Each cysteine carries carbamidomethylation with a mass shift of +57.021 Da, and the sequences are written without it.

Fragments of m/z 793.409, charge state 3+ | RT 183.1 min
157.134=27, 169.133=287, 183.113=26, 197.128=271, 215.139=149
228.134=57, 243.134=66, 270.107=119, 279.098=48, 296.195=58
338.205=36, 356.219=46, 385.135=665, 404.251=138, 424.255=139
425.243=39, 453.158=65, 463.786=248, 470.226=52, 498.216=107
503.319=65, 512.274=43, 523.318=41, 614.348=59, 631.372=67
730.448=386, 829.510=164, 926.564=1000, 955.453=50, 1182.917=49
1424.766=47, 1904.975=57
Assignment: ELLSSYDFPGDDIPVVQVSGLK
How sure: 90%
Mods: none; Matched intensity: 94%; Backbone bonds with an ion: 9 of 21; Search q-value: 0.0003; Measured neutral mass: 2377.205 Da; Order taken from the database: E1-L2, S4-F8, P9-I13, S19-K22
Matched peaks:
mz,ion
404.25,y4
503.32,y5
631.37,y6
730.45,y7
829.51,y8
926.56,y9
463.79,y9 2+
243.13,b2
356.22,b3
955.45,b8
614.35,y6-NH3
338.21,b3-H2O
425.24,b4-H2O
512.27,b5-H2O
215.14,a2
169.13,internal PV-CO
197.13,internal PV
228.13,internal VQ
270.11,internal PGD
279.10,internal YD
296.20,internal PVV
385.14,internal PGDD
424.26,internal PVVQ
453.16,internal SSYD
498.22,internal PGDDI

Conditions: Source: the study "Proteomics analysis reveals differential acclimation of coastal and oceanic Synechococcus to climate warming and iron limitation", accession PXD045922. The sample: organism: Synechococcus sp; material: cells; medium: Aquil synthetic seawater. The peptides come from proteins digested with trypsin. Instrument of acquisition: Q Exactive.